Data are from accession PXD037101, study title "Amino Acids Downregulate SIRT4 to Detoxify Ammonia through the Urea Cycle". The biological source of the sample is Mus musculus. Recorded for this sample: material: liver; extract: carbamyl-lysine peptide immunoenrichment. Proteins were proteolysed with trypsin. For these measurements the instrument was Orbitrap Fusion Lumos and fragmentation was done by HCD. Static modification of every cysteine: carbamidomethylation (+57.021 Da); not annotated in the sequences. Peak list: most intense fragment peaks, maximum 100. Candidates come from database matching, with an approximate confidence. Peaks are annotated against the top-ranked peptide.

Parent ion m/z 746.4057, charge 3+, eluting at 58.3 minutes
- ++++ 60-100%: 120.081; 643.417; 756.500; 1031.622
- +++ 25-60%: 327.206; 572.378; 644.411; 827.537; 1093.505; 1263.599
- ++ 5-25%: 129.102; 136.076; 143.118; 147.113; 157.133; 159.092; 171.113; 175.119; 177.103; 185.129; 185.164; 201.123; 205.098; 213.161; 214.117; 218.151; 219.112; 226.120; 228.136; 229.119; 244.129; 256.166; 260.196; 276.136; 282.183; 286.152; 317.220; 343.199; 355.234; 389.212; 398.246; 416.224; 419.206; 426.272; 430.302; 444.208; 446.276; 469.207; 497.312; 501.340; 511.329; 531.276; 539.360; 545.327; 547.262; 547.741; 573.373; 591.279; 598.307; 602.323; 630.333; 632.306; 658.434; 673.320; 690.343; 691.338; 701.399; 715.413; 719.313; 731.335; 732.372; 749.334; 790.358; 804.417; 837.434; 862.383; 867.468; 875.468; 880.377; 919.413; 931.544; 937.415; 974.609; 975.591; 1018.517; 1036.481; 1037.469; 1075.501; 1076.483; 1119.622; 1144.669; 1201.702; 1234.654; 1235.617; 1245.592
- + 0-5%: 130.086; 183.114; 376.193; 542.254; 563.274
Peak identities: 147.113 y1 +K | 218.151 y2 +A | 317.220 y3 +V | 430.302 y4 +L | 501.340 y5 +A | 572.378 y6 +A | 643.417 y7 +A | 756.500 y8 +I | 827.537 y9 +A | 974.609 y10 +F | 1031.622 y11 +G | 229.119 b2 +LD | 444.208 b5 +AGS | 591.279 b6 +F | 880.377 b9 +GTM | 937.415 b10 +G | 1036.481 b11 +V | 1093.505 b12 +G | 1263.599 b14 +LG | 129.102 y1-H2O | 130.086 y1-NH3 | 731.335 b8-H2O | 862.383 b9-H2O | 919.413 b10-H2O | 1075.501 b12-H2O | 1245.592 b14-H2O | 201.123 a2 | 1235.617 a14 | 143.118 internal GL-CO | 157.133 internal AI-CO | 171.113 internal GL | 177.103 internal FG-CO | 185.129 internal AI | 185.164 internal LV-CO | 205.098 internal FG | 213.161 internal LV | 214.117 internal GVG | 219.112 internal FA | 228.136 internal GLG | 256.166 internal AIA | 276.136 internal GFA | 327.206 internal GVGL | 355.234 internal AALV | 120.081 immonium F
Sequence: LDAGSFGTMGVGLGFAIAAALVAK, 0.99
Formula: C102H165N25O29S
Calculated mass: 2236.1926 Da
Mass error: +1.2 ppm
Intensity explained: 64%
Bond coverage: 18 of 23
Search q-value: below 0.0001
Protein match: 2-hydroxyacyl-CoA lyase 1 (Hacl1, Q9QXE0)
Taxon: Mus musculus
Order not shown by the fragments: L1-D2, A3-S5, G7-M9